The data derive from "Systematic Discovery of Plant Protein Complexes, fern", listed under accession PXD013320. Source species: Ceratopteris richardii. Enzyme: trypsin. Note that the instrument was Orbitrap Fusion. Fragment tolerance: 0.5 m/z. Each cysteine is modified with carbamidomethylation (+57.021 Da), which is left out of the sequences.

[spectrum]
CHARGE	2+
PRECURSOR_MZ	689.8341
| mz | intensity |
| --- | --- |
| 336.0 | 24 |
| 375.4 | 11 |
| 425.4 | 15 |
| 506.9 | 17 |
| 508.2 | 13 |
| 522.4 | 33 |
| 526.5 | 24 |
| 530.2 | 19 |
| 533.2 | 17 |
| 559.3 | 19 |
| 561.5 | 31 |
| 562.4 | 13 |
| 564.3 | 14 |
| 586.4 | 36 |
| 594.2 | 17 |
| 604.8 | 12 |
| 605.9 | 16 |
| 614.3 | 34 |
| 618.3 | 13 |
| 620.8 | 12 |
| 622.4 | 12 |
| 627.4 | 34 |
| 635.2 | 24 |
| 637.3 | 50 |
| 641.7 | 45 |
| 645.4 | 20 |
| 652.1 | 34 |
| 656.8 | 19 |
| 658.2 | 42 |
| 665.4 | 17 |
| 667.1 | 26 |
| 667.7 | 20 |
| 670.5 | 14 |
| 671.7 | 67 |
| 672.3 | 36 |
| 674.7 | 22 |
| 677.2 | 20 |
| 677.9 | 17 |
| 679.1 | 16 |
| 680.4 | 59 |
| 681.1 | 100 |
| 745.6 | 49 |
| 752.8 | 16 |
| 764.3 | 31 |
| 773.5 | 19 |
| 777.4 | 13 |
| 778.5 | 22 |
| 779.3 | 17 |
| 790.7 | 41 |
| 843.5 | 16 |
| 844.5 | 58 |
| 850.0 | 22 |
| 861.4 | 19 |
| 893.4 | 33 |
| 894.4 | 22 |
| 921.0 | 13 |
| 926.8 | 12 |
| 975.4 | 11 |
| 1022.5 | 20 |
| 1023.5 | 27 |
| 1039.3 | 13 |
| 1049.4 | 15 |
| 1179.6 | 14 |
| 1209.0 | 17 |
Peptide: AVSVEDGQAFAER
Certainty: very high
Molecular formula: C58H91N17O22 | Calculated mass: 1377.6525 Da | Precursor mass error: +0.9 ppm | Matched intensity: 20% | Cleavages seen: 7 of 12 | Species: Ceratopteris richardii | Stretches of unproven order: A1-S3, Q8-A9, A11-R13
Fragment ions: y3 375.4, y4 522.4, y10^2 561.5, b7 658.2, precursor-H2O^2 681.1, y7 778.5, y8 893.4, y8 iso1 894.4, y9 1022.5